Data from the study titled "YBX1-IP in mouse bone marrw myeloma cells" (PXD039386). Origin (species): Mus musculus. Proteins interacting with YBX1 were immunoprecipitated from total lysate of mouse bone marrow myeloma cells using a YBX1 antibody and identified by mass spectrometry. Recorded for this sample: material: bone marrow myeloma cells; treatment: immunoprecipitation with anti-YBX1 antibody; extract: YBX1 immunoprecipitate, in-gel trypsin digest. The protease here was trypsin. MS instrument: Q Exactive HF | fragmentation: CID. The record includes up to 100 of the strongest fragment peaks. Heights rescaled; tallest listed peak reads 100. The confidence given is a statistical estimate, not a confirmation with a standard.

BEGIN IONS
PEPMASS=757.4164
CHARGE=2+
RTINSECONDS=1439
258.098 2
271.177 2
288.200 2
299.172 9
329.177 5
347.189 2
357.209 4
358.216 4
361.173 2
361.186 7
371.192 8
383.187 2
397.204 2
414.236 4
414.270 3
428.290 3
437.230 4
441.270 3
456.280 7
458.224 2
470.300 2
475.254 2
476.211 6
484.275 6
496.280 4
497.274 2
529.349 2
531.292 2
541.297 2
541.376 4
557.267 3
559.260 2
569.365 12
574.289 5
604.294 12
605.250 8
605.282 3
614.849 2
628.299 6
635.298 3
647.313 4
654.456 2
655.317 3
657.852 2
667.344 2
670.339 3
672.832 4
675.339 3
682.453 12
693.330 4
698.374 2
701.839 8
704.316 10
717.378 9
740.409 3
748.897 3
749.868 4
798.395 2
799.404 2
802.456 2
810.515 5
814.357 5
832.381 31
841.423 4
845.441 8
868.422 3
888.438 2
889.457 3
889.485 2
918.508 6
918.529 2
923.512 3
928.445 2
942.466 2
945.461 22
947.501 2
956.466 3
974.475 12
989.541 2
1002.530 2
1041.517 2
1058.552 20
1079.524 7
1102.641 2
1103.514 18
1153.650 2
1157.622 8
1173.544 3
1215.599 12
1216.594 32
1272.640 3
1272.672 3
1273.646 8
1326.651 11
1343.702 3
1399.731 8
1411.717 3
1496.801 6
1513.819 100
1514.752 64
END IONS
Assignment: LKDVLLQVEDE[Carbamidomethyl]R
Posterior probability: 75%
Matched peaks: 1513.819 -> precursor; 832.381 -> y6; 945.461 -> y7; 1058.552 -> y8; 569.365 -> b5; 682.453 -> b6; 704.316 -> y5; 1157.622 -> y9; 605.250 -> y4; 361.186 -> y2; 456.280 -> b4; 628.299 -> y10-NH3 2+; 476.211 -> y3; 810.515 -> b7; 814.357 -> y6-H2O; 541.376 -> a5; 357.209 -> b3; 1272.640 -> y10; 428.290 -> a4; 748.897 -> precursor-NH3 2+; 441.270 -> internal DVLL; 654.456 -> a6; 928.445 -> y7-NH3; 1041.517 -> y8-NH3; 1153.650 -> b10